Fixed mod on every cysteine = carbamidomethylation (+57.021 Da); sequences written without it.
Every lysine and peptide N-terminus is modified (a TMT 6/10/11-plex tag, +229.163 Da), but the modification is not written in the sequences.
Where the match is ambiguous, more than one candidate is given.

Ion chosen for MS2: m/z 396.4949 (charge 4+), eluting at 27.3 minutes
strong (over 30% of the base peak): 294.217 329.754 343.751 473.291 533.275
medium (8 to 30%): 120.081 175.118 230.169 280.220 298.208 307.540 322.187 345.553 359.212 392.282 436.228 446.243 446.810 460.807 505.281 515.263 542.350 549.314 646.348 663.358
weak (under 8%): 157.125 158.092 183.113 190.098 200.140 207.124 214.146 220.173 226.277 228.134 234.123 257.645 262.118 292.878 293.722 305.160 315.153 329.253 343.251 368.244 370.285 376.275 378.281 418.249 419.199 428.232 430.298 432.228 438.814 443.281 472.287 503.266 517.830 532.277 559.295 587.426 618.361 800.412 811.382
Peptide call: KVPHNINFR
Est. probability: 0.99
Modified residues: only the fixed ones; Calculated monoisotopic mass: 1581.9509 Da; Error: -0.3 ppm; Share of listed intensity explained: 39%; Bonds covered: 8 of 8; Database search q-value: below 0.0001; From protein: Cleavage and polyadenylation specificity factor subunit 1 (CPSF1, Q10570); Location: 894-902
Fragment matches: imm(F) 120.081, y(1)-NH3 158.092, y(1) 175.118, tag ion 230.169, b(1)^2+ 294.217, y(2)-NH3 305.160, b(4)^3+ 307.540, y(2) 322.187, b(2)^2+ 343.751, b(5)^3+ 345.553, b(3)^2+ 392.282, y(3)-NH3 419.199, y(3) 436.228, b(4)^2+ 460.807, b(5)^2+ 517.830, y(4) 549.314, b(1) 587.426, y(5) 663.358, y(6) 800.412

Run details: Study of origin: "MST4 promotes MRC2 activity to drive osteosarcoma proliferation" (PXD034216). Sample from Homo sapiens. Conditions of this sample: strain: SaOS-2; material: osteosarcoma cells; tmt mix: MST4 overexpression and empty vector control, three replicates each. Digestion enzyme: trypsin. Which instrument and fragmentation? Orbitrap Fusion and HCD.